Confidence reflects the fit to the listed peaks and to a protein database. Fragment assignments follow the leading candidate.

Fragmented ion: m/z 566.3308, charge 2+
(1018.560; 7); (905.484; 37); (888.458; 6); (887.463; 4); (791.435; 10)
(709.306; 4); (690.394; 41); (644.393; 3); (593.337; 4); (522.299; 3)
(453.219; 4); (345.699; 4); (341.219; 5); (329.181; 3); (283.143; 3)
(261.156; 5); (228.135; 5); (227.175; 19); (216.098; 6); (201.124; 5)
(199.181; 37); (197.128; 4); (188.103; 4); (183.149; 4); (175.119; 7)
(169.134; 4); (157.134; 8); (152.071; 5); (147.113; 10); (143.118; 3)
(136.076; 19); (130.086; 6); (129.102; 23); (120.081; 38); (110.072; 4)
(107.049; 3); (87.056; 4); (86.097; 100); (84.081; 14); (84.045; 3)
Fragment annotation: 175.12: y1 +R; 522.30: y4 +SFI; 593.34: y5 +A; 690.39: y6 +P; 345.70: y6^2; 791.44: y7 +T; 905.48: y8 +N; 1018.56: y9 +L; 227.18: b2 +IL; 341.22: b3 +N; 887.46: y8-H2O; 888.46: y8-NH3; 199.18: a2; 188.10: NT-CO internal; 216.10: NT internal; 228.14: LN internal; 329.18: LNT internal; 86.10: Imm-L/I; 87.06: Imm-N; 120.08: Imm-F
Proposed sequence: ILNTPASFIR [secure]
Modified residues: none
Calculated mass: 1130.6448 Da
Precursor error: +2.0 ppm
Backbone bonds with an ion: 7 of 9
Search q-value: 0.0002
From protein: Aminotransferase, class I/II (ANACAC_00242, B0M9M0)
Residues: 8-17

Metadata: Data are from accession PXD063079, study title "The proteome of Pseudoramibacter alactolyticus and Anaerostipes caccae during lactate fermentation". The study's record names Anaerostipes caccae and Pseudoramibacter alactolyticus. Proteomics of the chain-elongating bacteria Pseudoramibacter alactolyticus and Anaerostipes caccae grown on lactate with added acetate. For P. alactolyticus, the effect of leaving out acetate on the soluble proteome was also tested by comparing cultures grown on lactate with and without acetate. Experimental condition: material: cells; time: mid-exponential phase. Digested with trypsin. Acquisition details: instrument Q Exactive, fragmentation HCD.